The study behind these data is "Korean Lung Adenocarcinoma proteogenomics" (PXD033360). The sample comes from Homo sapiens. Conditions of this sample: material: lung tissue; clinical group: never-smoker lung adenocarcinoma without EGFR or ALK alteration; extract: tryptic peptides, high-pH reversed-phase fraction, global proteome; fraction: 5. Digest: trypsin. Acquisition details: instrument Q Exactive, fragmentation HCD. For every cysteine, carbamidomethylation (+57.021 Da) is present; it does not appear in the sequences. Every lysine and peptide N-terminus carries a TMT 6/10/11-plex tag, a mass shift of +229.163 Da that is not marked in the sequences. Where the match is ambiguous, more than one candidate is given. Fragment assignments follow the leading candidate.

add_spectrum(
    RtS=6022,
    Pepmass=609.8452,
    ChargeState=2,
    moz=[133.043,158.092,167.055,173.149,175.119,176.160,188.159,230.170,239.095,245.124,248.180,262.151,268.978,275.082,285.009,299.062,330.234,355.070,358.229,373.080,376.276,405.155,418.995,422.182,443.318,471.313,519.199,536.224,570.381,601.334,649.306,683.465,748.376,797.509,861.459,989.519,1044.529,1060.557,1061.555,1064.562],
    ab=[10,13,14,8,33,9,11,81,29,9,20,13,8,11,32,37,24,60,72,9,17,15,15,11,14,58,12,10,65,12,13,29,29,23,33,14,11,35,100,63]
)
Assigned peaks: immonium C(cam) 133.043, y1-17 158.092, y1 175.119, whole tag 230.170, y2-17 245.124, y2 262.151, int NC 275.082, a1 330.234, b1 358.229, y3-17 405.155, y3 422.182, a2 443.318, b2 471.313, y4-17 519.199, y4 536.224, b3 570.381, precursor-17^2 601.334, y5 649.306, b4 683.465, y6 748.376, b5 797.509, y7 861.459
Candidates, best first: {"QIVLNCSR": "almost certain"}
Modifications: only the fixed ones; Molecular formula: C48[13C]4H92N15[15N]O15S; Calculated monoisotopic mass: 1217.6753 Da; Explained intensity: 55%; Bonds covered: 7 of 7; From protein: Protein HID1 (HID1, Q8IV36); Species: Homo sapiens; Order taken from the database: none